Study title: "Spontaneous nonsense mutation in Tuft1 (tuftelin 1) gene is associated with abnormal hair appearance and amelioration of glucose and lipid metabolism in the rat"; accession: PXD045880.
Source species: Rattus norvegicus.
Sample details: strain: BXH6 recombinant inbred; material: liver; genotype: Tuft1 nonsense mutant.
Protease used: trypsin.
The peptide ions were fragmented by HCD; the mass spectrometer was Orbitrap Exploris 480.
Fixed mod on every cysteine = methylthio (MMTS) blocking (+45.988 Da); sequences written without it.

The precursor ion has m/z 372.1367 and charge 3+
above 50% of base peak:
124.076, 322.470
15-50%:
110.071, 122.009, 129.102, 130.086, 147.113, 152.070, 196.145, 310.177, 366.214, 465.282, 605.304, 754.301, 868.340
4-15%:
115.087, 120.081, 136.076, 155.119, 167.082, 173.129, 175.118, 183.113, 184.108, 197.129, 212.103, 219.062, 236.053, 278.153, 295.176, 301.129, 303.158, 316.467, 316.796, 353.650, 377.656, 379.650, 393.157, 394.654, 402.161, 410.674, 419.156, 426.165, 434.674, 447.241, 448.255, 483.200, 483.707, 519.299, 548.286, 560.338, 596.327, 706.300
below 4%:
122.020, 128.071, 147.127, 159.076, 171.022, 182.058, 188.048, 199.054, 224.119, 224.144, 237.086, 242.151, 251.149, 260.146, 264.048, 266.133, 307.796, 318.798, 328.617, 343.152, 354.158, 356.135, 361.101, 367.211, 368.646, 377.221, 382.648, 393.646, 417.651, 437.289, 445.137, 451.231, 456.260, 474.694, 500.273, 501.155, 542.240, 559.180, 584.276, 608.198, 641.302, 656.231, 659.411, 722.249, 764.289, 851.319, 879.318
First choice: CPNCGTHYK
How sure: high
PTMs: only the fixed ones | Calculated monoisotopic mass: 1113.3864 Da | Matched intensity: 48% | Backbone bonds with an ion: 8 of 8
Marked peaks:
y(1): 147.11
y(2): 310.18
y(3): 447.24
y(3)(2+): 224.12
y(4): 548.29
y(5): 605.30
y(5)(2+): 303.16
y(6): 754.30
y(6)(2+): 377.66
y(7): 868.34
y(7)(2+): 434.67
y(8)(2+): 483.20
y(8)(3+): 322.47
b(3): 361.10
y(1)-H2O: 129.10
y(1)-NH3: 130.09
y(4)-NH3(2+): 266.13
y(6)-H2O(2+): 368.65
y(7)-NH3: 851.32
y(7)-NH3(2+): 426.17
y(8)-NH3(2+): 474.69
a(1): 122.01
a(2): 219.06
int(PNCGTH): 656.23
immonium H: 110.07
immonium Y: 136.08